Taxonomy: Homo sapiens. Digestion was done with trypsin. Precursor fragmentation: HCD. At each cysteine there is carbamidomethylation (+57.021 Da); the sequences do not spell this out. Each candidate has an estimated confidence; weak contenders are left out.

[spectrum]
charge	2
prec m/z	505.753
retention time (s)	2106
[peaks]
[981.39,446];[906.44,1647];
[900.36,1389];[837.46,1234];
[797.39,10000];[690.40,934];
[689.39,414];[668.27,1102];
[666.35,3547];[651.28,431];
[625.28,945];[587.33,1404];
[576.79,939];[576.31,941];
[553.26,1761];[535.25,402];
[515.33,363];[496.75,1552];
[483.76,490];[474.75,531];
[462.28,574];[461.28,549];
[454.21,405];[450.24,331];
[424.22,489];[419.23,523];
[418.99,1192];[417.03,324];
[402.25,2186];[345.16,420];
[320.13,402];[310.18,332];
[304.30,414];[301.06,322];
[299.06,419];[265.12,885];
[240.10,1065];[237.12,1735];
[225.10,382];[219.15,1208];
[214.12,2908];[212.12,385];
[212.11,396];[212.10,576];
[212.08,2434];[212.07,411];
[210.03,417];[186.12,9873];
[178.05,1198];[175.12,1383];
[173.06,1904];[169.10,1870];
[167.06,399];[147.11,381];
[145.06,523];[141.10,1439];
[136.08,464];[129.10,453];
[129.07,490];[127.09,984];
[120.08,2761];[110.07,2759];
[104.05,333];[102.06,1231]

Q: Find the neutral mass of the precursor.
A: That works out to 1009.491 Da: (m/z − 1.00728) × 2.

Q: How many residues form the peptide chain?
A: Residues: 8.

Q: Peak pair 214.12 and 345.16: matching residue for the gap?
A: The residue mass of methionine (M) is 131.04, which matches the gap of 131.04.

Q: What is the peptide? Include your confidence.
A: NVMLENYK
Match confidence: very strong, 99%

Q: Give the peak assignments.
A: [(797.39, "y6"), (186.12, "a2"), (666.35, "y5"), (214.12, "b2"), (553.26, "y4"), (496.75, "prec-18^2+"), (102.06, "immonium E"), (424.22, "y3"), (136.08, "immonium Y"), (129.10, "y1-18"), (345.16, "b3"), (535.25, "y4-18"), (147.11, "y1"), (104.05, "immonium M"), (310.18, "y2")]

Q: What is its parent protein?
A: Zinc finger protein 714 (ZNF714, Q96N38), residues 2 to 9; the same sequence is also encoded elsewhere (other genes: 2).

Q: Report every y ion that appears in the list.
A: y1, y2, y3, y4, y5 and y6.